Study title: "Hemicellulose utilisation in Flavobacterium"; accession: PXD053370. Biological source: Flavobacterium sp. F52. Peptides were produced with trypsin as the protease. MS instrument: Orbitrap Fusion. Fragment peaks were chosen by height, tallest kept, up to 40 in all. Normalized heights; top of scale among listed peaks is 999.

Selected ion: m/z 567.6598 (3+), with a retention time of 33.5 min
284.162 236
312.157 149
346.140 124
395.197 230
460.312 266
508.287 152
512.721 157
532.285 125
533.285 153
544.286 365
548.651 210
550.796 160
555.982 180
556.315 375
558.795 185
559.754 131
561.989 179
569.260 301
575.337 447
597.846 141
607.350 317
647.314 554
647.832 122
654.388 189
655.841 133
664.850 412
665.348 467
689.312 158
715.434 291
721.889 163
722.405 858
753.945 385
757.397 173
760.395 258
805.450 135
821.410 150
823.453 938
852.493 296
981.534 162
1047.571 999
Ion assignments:
ion	m/z
y(6)	715.434
y(7)	852.493
y(8)	981.534
y(13)²⁺	753.945
y(14)³⁺	548.651
b(5)	508.287
b(6)	607.350
b(10)²⁺	550.796
b(12)²⁺	664.850
b(12)-H2O²⁺	655.841
precursor-NH3³⁺	561.989
b(12)²⁺ iso1	665.348
Candidate peptides:
1. GHSIIVIEHNLDLIK, secure, 99%
Mods: none | Calculated monoisotopic mass: 1699.9621 Da | Precursor mass error: -2.7 ppm | Measured neutral mass: 1699.958 Da